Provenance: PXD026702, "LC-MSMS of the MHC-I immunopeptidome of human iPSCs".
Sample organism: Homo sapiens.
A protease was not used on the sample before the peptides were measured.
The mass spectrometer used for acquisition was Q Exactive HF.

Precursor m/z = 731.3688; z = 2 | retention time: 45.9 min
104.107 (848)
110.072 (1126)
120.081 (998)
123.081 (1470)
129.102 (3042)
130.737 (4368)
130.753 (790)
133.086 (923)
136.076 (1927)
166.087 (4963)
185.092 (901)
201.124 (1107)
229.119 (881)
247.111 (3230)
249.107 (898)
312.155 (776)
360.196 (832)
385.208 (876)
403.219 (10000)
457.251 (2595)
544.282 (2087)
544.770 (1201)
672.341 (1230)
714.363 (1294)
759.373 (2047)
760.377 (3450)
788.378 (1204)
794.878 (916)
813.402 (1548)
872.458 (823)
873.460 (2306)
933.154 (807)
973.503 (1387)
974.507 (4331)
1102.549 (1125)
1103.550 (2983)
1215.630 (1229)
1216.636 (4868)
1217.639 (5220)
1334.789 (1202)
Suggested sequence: VM(ox)LETLSQSPQGR
Conf.: confident
Calculated monoisotopic mass: 1460.7293 Da
Precursor mass error: -4.3 ppm
Share of listed intensity explained: 20%
Neutral mass: 1460.723 Da
Order not shown by the fragments: V1-M2, Q11-R13
Labelled peaks:
247.11 → b2
360.20 → b3
457.25 → y4
544.28 → y5
672.34 → y6
759.37 → y7
872.46 → y8
973.50 → y9
1102.55 → b10
1215.63 → y11